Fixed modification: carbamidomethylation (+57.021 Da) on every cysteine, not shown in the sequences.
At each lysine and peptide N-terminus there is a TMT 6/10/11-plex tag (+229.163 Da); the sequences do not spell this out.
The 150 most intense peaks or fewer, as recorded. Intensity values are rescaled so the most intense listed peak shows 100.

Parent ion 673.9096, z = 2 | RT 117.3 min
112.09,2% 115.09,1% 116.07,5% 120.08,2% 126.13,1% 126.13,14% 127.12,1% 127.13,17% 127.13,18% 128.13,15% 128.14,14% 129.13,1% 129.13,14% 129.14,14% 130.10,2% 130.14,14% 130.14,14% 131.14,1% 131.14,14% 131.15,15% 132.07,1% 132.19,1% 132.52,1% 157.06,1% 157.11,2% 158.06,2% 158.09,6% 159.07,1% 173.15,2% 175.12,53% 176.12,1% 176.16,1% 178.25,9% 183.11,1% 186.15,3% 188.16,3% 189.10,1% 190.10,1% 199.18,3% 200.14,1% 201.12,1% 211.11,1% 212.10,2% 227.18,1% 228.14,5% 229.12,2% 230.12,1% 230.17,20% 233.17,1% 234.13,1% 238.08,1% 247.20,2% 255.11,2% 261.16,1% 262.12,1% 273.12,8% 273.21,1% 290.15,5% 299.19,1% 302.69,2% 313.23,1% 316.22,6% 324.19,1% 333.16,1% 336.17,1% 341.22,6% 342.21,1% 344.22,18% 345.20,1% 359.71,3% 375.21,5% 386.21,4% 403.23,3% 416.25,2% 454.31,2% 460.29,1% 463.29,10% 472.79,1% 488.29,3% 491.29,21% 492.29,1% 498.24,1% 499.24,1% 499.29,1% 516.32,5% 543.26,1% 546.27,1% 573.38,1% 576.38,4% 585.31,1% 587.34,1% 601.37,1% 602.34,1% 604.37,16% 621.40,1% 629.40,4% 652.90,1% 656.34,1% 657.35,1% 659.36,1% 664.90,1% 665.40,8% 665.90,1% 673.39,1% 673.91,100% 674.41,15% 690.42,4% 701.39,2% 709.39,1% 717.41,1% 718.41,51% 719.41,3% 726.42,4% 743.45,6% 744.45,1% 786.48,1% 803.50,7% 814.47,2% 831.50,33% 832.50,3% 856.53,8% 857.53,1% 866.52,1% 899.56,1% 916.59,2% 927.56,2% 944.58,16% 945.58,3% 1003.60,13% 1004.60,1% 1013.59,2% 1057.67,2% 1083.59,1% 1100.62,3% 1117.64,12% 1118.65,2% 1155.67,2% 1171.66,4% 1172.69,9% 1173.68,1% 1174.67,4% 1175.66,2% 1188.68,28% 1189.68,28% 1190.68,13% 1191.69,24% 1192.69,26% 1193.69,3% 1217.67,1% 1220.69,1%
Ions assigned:
* 175.12 = y1
* 290.15 = y2
* 403.23 = y3
* 516.32 = y4
* 629.40 = y5
* 743.45 = y6
* 856.53 = y7
* 1003.60 = y8
* 344.22 = b1
* 491.29 = b2
* 604.37 = b3
* 718.41 = b4
* 831.50 = b5
* 944.58 = b6
* 1057.67 = b7
* 1172.69 = b8
* 157.11 = y1-H2O
* 158.09 = y1-NH3
* 273.12 = y2-NH3
* 386.21 = y3-NH3
* 499.29 = y4-NH3
* 726.42 = y6-NH3
* 587.34 = b3-NH3
* 701.39 = b4-NH3
* 814.47 = b5-NH3
* 927.56 = b6-NH3
* 1155.67 = b8-NH3
* 316.22 = a1
* 463.29 = a2
* 576.38 = a3
* 690.42 = a4
* 803.50 = a5
* 916.59 = a6
* 664.90 = precursor-H2O^2+
* 665.40 = precursor-NH3^2+
* 673.91 = precursor^2+
* 199.18 = int LL-CO
* 200.14 = int LN-CO
* 201.12 = int ID-CO
* 227.18 = int LL
* 228.14 = int LN
* 229.12 = int ID
* 233.17 = int FL-CO
* 261.16 = int FL
* 341.22 = int LNL
* 342.21 = int LID
* 375.21 = int FLN
* 454.31 = int LNLL
* 488.29 = int FLNL
* 112.09 = Imm-R-NH3
* 120.08 = Imm-F
* 230.17 = whole tag
* 126.13 = reporter ion
* 126.13 = reporter ion
* 127.12 = reporter ion
* 127.13 = reporter ion
* 127.13 = reporter ion
* 128.13 = reporter ion
* 128.14 = reporter ion
* 129.13 = reporter ion
* 129.13 = reporter ion
* 129.14 = reporter ion
* 130.14 = reporter ion
* 130.14 = reporter ion
* 131.14 = reporter ion
* 131.14 = reporter ion
* 131.15 = reporter ion
* 176.12 = y1 isotope
* 492.29 = b2 isotope
* 665.90 = precursor-NH3^2+ isotope
* 674.41 = precursor^2+ isotope
* 719.41 = b4 isotope
* 744.45 = y6 isotope
* 832.50 = b5 isotope
* 857.53 = y7 isotope
* 945.58 = b6 isotope
* 1004.60 = y8 isotope
Candidate: NFLNLLIDR (secure)
PTMs: only the fixed ones; Molecular formula: C59[13C]4H104N15[15N]O16; Monoisotopic mass: 1345.7921 Da; Error: +9.3 ppm; Share of listed intensity explained: 75%

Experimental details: Organism of origin: Desulfitobacterium hafniense DCB-2. Experimental condition: strain: DCB-2; material: cells; extract: OFF-Gel peptide fraction; fraction: 06. Digestion was done with trypsin. The instrument was Orbitrap Fusion Lumos, and the fragmentation method was HCD.